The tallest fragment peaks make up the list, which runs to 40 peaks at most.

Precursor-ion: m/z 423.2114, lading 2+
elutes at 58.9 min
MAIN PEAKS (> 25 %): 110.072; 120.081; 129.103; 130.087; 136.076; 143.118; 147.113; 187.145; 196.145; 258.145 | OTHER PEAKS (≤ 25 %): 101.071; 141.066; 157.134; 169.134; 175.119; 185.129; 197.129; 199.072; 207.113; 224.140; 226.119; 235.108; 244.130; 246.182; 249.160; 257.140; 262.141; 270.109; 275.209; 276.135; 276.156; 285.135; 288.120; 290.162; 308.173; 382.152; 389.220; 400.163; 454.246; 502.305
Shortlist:
#1 GLHFDEK - fair, 80%
#2 something else - speculative, 20%
Precursor neutral mass: 844.408 Da
Annotated peaks: 110.072 = imm. H | 120.081 = imm. F | 129.103 = y1-H2O | 130.087 = y1-NH3 | 143.118 = a2 | 147.113 = y1 | 258.145 = y2-H2O | 276.156 = y2 | 290.162 = b3-H2O | 308.173 = b3 | 400.163 = internal-HFD

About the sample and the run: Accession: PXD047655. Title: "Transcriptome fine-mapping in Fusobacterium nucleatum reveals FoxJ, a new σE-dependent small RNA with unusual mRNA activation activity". Organism: Fusobacterium nucleatum subsp. nucleatum ATCC 23726. The sample: strain: ATCC 23726; material: cells; genome: NZ_CP028109.1. Proteolysis: trypsin. Which instrument and fragmentation? Orbitrap Fusion and HCD.